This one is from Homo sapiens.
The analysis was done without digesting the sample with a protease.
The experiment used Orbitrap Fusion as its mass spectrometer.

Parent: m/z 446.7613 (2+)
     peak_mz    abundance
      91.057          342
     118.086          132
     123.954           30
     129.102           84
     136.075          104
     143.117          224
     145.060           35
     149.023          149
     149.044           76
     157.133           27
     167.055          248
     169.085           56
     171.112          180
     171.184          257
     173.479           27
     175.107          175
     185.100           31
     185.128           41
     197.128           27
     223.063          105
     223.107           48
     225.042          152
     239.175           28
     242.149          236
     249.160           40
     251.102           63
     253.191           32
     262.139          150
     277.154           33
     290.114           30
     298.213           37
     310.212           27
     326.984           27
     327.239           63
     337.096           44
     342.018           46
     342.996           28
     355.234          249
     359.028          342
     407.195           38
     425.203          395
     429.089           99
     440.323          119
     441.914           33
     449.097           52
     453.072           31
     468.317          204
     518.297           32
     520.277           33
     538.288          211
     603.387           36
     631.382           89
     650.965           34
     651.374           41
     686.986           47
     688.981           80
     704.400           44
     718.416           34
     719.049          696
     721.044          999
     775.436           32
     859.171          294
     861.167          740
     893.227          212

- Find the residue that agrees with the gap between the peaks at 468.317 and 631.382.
  gap=163.065; residue=tyrosine (Y); residue mass=163.063

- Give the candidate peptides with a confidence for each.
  {"GLALLYSGV": "very high"}

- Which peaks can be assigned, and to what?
  y1: 118.086
imm. Y: 136.075
a2: 143.117
b2: 171.112
y2: 175.107
b3: 242.149
y3: 262.139
int. LAL: 298.213
a4: 327.239
b4: 355.234
y4-H2O: 407.195
y4: 425.203
a5: 440.323
b5: 468.317
y5-H2O: 520.277
y5: 538.288
a6: 603.387
b6: 631.382
y6: 651.374
y7-H2O: 704.400
b7: 718.416
b8: 775.436

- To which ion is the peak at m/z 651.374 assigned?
  For m/z 651.374, the assignment is y6: the last 6 residues (LLYSGV), charge 1+.

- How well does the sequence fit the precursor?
  Using the theoretical m/z of 446.7606, one obtains an error of +1.7 ppm.